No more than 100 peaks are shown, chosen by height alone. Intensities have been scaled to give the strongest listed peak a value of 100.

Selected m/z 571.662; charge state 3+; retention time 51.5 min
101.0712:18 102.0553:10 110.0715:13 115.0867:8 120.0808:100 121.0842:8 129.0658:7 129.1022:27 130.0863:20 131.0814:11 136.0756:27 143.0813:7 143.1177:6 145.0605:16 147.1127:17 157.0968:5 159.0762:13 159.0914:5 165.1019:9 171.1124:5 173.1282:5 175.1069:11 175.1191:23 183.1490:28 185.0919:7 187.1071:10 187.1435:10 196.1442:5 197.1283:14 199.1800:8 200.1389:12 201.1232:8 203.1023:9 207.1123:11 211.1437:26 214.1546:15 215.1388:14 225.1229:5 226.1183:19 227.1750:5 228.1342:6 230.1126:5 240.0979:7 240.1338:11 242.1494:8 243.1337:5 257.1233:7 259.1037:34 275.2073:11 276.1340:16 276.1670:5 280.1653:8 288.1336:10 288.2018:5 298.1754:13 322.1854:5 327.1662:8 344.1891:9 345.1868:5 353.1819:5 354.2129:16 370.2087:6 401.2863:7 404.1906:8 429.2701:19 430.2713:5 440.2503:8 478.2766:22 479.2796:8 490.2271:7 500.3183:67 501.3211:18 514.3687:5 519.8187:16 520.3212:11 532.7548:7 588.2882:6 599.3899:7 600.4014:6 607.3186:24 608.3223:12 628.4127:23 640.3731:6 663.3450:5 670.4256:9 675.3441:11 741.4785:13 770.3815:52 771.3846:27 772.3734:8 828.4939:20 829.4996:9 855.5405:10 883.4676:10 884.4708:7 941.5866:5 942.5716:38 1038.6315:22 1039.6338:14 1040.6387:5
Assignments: {"147.1127": "y1+ +K", "275.2073": "y2+ +K", "500.3183": "y4+ +PQ", "599.3899": "y5+ +V", "670.4256": "y6+ +A", "828.4939": "y8+ +SA", "941.5866": "y9+ +L", "1038.6315": "y10+ +P", "519.8187": "y10++", "159.0762": "b2+ +AS", "675.3441": "b6+", "129.1022": "y1-H2O+", "130.0863": "y1-NH3+", "242.1494": "y4-NH3++", "288.1336": "b3-H2O+", "131.0814": "a2+", "230.1126": "int SAA", "280.1653": "int PLS-H2O", "298.1754": "int PLS", "354.2129": "int PQK", "370.2087": "int QQL", "404.1906": "int FQQ", "440.2503": "int PLSAA", "101.0712": "imm Q", "120.0808": "imm F", "121.0842": "imm F isotope", "501.3211": "y4+ isotope", "520.3212": "y10++ isotope", "829.4996": "y8+ isotope", "1039.6338": "y10+ isotope", "1040.6387": "y10+ 2nd isotope"}
Proposed peptide: ASFQQLPLSAAVPQKK (0.99)
Calculated monoisotopic mass: 1711.9621 Da; Share of listed intensity explained: 39%; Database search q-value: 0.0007; Precursor neutral mass: 1711.964 Da; Order taken from the database: A1-S2, F3-L6, S9-A10, P13-Q14

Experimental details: organism=Drosophila melanogaster. The proteins had been digested by trypsin. MS2 spectra: HCD, acquired on Q Exactive.